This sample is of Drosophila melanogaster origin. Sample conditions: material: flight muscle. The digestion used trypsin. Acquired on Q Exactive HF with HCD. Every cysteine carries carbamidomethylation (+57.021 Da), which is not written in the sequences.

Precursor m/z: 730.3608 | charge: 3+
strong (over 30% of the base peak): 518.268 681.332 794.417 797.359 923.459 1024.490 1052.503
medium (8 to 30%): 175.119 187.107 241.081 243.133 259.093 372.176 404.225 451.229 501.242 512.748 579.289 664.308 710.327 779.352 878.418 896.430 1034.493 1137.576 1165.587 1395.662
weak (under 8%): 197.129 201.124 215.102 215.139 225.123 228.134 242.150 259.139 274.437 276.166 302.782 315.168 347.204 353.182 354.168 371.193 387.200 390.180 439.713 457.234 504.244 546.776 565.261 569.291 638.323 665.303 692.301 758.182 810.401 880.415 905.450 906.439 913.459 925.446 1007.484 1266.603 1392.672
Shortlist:
  DVVHQMSVQLEELYNGATR	0.99
Molecular formula: C93H149N27O32S
Calculated monoisotopic mass: 2188.0583 Da
Precursor error: +1.1 ppm
Backbone bonds with an ion: 16 of 18
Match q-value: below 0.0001
Protein match: DnaJ-like-2, isoform A (Droj2, Q9VFV9)
Location: 112-130
Species: Drosophila melanogaster
Matched peaks:
- 175.119: y1
- 187.107: a2
- 215.102: b2
- 215.139: LE-CO internal
- 225.123: LE-H2O internal
- 228.134: VQ internal
- 241.081: EE-H2O internal
- 242.150: QL internal
- 243.133: LE internal
- 259.093: EE internal
- 259.139: y2-NH3
- 276.166: y2
- 315.168: SVQ internal
- 347.204: y3
- 353.182: QLE-H2O internal
- 354.168: LEE-H2O internal
- 371.193: QLE internal
- 372.176: LEE internal
- 387.200: y4-NH3
- 390.180: b7-H2O^2
- 404.225: y4
- 439.713: b8-H2O^2
- 451.229: b4
- 501.242: y5-NH3
- 512.748: b9^2
- 518.268: y5
- 569.291: b10^2
- 579.289: b5
- 638.323: y11-H2O^2
- 664.308: y6-NH3
- 681.332: y6
- 710.327: b6
- 779.352: b7-H2O
- 794.417: y7
- 797.359: b7
- 878.418: b8-H2O
- 896.430: b8
- 905.450: y8-H2O
- 906.439: y8-NH3
- 923.459: y8
- 1024.490: b9
- 1034.493: y9-H2O
- 1052.503: y9
- 1137.576: b10
- 1165.587: y10
- 1395.662: b12